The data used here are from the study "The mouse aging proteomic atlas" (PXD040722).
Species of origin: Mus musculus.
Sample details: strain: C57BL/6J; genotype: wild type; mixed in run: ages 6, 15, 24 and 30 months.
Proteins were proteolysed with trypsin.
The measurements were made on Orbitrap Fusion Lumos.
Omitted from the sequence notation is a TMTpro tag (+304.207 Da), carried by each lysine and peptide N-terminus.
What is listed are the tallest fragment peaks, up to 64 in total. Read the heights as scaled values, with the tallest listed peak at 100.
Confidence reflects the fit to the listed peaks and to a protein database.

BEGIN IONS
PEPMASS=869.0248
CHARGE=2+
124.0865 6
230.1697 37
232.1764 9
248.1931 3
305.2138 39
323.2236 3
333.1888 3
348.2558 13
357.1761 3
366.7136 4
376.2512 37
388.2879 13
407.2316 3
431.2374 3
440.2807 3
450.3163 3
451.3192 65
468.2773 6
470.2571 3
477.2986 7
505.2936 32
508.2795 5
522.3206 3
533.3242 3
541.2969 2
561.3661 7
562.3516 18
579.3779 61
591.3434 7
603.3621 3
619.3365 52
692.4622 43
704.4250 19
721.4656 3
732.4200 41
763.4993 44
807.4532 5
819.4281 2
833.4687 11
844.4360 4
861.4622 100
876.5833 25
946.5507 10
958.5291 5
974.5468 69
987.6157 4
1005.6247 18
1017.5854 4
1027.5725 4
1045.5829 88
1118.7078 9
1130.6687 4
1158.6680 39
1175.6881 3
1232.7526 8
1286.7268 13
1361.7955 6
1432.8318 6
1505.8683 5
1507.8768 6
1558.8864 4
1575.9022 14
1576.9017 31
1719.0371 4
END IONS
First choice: AENLELAIQK
Probability: 0.99
Modified residues: only the fixed ones
Chemical formula: C65[13C]14H135N15[15N]4O23
Error: +1.2 ppm
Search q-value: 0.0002
Source protein: Paladin (Pald1, P70261)
Location: 204-213
Species: Mus musculus
Observed mass: 1736.035 Da
Peak assignments: 305.21 [cleaved tag] | 348.26 [a1+] | 357.18 [internal ENL] | 376.25 [b1+] | 451.32 [y1+] | 470.26 [internal NLEL] | 477.30 [a2+] | 505.29 [b2+] | 561.37 [y2-H2O+] | 562.35 [y2-NH3+] | 579.38 [y2+] | 591.34 [a3+] | 619.34 [b3+] | 692.46 [y3+] | 704.43 [a4+] | 732.42 [b4+] | 763.50 [y4+] | 833.47 [a5+] | 844.44 [b5-NH3+] | 861.46 [b5+] | 876.58 [y5+] | 946.55 [a6+] | 974.55 [b6+] | 987.62 [y6-H2O+] | 1005.62 [y6+] | 1017.59 [a7+] | 1027.57 [b7-H2O+] | 1045.58 [b7+] | 1118.71 [y7+] | 1130.67 [a8+] | 1158.67 [b8+] | 1232.75 [y8+] | 1286.73 [b9+] | 1361.80 [y9+]